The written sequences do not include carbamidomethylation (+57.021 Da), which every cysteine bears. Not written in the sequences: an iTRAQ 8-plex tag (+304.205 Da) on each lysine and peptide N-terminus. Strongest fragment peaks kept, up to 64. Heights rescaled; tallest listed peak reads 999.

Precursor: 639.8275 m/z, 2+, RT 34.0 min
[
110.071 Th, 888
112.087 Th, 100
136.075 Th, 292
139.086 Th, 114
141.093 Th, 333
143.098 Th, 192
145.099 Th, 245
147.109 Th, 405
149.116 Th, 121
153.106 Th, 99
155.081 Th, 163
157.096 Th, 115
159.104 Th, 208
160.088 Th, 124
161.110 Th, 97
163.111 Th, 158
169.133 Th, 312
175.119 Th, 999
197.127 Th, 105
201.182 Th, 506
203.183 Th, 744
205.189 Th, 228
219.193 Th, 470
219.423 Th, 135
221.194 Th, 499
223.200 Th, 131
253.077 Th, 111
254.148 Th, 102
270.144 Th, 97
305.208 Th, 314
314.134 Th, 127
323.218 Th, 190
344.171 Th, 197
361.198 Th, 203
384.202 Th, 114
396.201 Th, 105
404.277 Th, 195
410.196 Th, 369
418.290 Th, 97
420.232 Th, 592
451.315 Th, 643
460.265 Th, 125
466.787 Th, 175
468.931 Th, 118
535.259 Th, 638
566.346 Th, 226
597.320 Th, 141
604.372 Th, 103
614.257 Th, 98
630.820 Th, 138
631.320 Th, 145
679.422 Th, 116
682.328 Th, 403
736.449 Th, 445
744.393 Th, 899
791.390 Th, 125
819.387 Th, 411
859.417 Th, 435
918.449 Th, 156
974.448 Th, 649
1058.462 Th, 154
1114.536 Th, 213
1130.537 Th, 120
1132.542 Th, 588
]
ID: DDFHVWR, 0.99
Mods: only the fixed ones | Theoretical neutral mass: 1277.6460 Da | Backbone bonds with an ion: 6 of 6 | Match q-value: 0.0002 | Cleavage: one end was not made by the enzyme | Residues whose order the peaks leave open: none
Fragment matches: 110.071 [imm H]; 112.087 [imm R-NH3]; 175.119 [y1]; 305.208 [intact tag]; 344.171 [y2-NH3]; 361.198 [y2]; 384.202 [int. FHV]; 410.196 [b4^2+]; 420.232 [b1]; 460.265 [y3]; 535.259 [b2]; 597.320 [y4]; 630.820 [prec-H2O^2+]; 631.320 [prec-NH3^2+]; 682.328 [b3]; 744.393 [y5]; 791.390 [a4]; 819.387 [b4]; 859.417 [y6]; 918.449 [b5]

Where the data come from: The sample was obtained from Penaeus vannamei. The sample: material: hepatopancreas; treatment: white spot syndrome virus infection; time: 12 h post infection. The protease here was trypsin. The mass spectrometer used for acquisition was Q Exactive HF.